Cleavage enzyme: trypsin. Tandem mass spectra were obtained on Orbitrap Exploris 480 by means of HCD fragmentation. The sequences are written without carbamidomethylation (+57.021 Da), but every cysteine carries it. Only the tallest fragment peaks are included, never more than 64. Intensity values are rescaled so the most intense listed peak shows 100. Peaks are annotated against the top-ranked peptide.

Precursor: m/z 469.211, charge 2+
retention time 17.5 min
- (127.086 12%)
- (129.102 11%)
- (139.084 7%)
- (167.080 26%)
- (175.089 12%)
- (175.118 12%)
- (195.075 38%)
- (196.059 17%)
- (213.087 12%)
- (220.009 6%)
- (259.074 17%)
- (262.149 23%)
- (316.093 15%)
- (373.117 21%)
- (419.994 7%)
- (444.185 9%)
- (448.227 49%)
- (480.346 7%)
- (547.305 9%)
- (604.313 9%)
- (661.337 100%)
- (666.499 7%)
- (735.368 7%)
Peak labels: {"175.118": "y(1) +R", "262.149": "y(2) +S", "448.227": "y(3) +W", "604.313": "y(5) +GV", "661.337": "y(6) +G", "213.087": "b(2)-CH4SO", "259.074": "b(2)-H2O", "316.093": "b(3)-H2O", "373.117": "b(4)-H2O"}
Likeliest peptide: EM[Oxidation]GGVWSR
Reliability: fairly high, 90%
Alternative assignments: -
Theoretical neutral mass: 936.4124 Da; Share of listed intensity explained: 60%; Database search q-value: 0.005; Precursor neutral mass: 936.407 Da; Stretches of unproven order: E1-M2, G4-V5